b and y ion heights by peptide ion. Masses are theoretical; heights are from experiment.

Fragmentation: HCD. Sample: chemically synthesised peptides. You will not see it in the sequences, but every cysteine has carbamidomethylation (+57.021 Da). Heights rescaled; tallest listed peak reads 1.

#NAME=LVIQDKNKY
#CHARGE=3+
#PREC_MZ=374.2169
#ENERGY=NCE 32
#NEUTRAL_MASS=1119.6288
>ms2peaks
(667.3409 1.000) [y5]; (795.3995 0.915) [y6]; (182.0812 0.762) [y1]; (213.1598 0.612) [b2]
(552.3140 0.539) [y4]; (454.7455 0.507) [y7(2+)]; (310.1761 0.490) [y2]; (424.2191 0.476) [y3]
(398.2034 0.303) [y6(2+)]; (504.2797 0.259) [y8(2+)]; (908.4836 0.160) [y7]

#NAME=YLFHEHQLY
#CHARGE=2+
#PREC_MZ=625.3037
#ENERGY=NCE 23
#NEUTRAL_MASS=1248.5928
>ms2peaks
(534.7667 1.000) [b8(2+)]; (478.2247 0.820) [b7(2+)]; (955.4421 0.200) [b7]; (973.4526 0.189) [y7]
(487.2299 0.187) [y7(2+)]; (827.3835 0.185) [b6]; (277.1547 0.142) [b2]; (295.1652 0.134) [y2]
(826.3842 0.095) [y6]; (543.7720 0.090) [y8(2+)]; (182.0812 0.061) [y1]; (689.3253 0.048) [y5]
(690.3246 0.044) [b5]; (423.2238 0.043) [y3]; (561.2820 0.039) [b4]; (1068.5261 0.037) [b8]
(560.2827 0.035) [y4]; (424.2231 0.025) [b3]; (1086.5367 0.020) [y8]; (413.6957 0.016) [y6(2+)]
(414.1954 0.015) [b6(2+)]

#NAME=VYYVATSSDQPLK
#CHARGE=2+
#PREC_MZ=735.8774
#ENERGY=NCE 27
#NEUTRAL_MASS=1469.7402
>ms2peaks
(263.1390 1.000) [b2]; (946.4840 0.985) [y9]; (426.2024 0.788) [b3]; (875.4469 0.592) [y8]
(1045.5524 0.420) [y10]; (1208.6157 0.399) [y11]; (774.3992 0.307) [y7]; (357.2496 0.289) [y3]
(687.3672 0.152) [y6]; (525.2708 0.124) [b4]; (596.3079 0.114) [b5]; (485.3082 0.088) [y4]
(147.1128 0.063) [y1]; (600.3351 0.054) [y5]; (604.8115 0.048) [y11(2+)]; (1371.6791 0.021) [y12]
(697.3555 0.020) [b6]; (260.1969 0.016) [y2]; (686.3432 0.014) [y12(2+)]; (523.2798 0.013) [y10(2+)]
(1114.5051 0.010) [b10]; (986.4465 0.006) [b9]; (784.3876 0.005) [b7]; (438.2271 0.004) [y8(2+)]
(473.7456 0.004) [y9(2+)]

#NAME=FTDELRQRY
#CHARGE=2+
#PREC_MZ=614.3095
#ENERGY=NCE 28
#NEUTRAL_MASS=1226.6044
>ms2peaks
(432.7379 1.000) [y6(2+)]; (368.2166 0.450) [y5(2+)]; (523.7725 0.397) [b8(2+)]; (249.1234 0.163) [b2]
(466.2408 0.129) [y3]; (490.2514 0.120) [y7(2+)]; (762.3781 0.098) [b6]; (540.7753 0.062) [y8(2+)]
(182.0812 0.053) [y1]; (493.1929 0.051) [b4]; (364.1503 0.045) [b3]; (338.1823 0.041) [y2]
(890.4366 0.035) [b7]

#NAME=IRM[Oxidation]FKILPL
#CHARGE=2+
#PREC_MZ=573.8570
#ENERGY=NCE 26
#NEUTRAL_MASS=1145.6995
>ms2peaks
(229.1547 1.000) [y2]; (918.5593 0.912) [b7]; (459.7833 0.170) [b7(2+)]; (805.4753 0.131) [b6]
(342.2387 0.121) [y3]; (508.3097 0.103) [b8(2+)]; (403.2413 0.058) [b6(2+)]; (517.3150 0.042) [y8(2+)]
(692.3912 0.039) [b5]; (132.1019 0.022) [y1]; (564.2963 0.015) [b4]; (346.6992 0.010) [b5(2+)]

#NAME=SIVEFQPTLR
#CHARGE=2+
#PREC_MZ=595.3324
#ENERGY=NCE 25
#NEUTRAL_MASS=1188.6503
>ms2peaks
(989.5414 1.000) [y8]; (890.4730 0.893) [y7]; (761.4304 0.833) [y6]; (201.1234 0.727) [b2]
(486.3035 0.646) [y4]; (614.3621 0.370) [y5]; (495.2744 0.322) [y8(2+)]; (300.1918 0.259) [b3]
(429.2344 0.178) [b4]; (381.2189 0.087) [y6(2+)]; (576.3028 0.060) [b5]; (704.3614 0.044) [b6]
(175.1190 0.038) [y1]; (445.7402 0.022) [y7(2+)]; (288.2030 0.013) [y2]; (551.8164 0.011) [y9(2+)]

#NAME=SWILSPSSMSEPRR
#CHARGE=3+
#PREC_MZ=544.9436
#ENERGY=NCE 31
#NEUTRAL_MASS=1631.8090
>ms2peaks
(680.3561 1.000) [y12(2+)]; (623.8141 0.939) [y11(2+)]; (274.1186 0.608) [b2]; (567.2720 0.603) [y10(2+)]
(523.7560 0.385) [y9(2+)]; (387.2027 0.104) [b3]; (428.2728 0.078) [y3]; (175.1190 0.056) [y1]
(388.1976 0.019) [y6(2+)]; (475.2296 0.017) [y8(2+)]; (1046.5048 0.015) [y9]; (644.3475 0.015) [y5]
(500.2867 0.010) [b4]; (773.3958 0.009) [y13(2+)]; (1133.5367 0.009) [y10]; (431.7136 0.009) [y7(2+)]
(949.4520 0.008) [y8]; (775.3879 0.007) [y6]; (214.6400 0.005) [y3(2+)]; (587.3188 0.004) [b5]
(557.3154 0.004) [y4]

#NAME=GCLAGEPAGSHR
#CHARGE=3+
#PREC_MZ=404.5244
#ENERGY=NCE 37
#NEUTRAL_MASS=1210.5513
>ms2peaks
(624.3212 1.000) [y6]; (456.2314 0.642) [y4]; (527.2685 0.590) [y5]; (175.1190 0.573) [y1]
(312.6642 0.545) [y6(2+)]; (218.0594 0.534) [b2]; (810.3853 0.195) [y8]; (399.2099 0.098) [y3]
(312.1779 0.095) [y2]; (881.4224 0.086) [y9]; (200.1086 0.055) [y3(2+)]; (228.6193 0.050) [y4(2+)]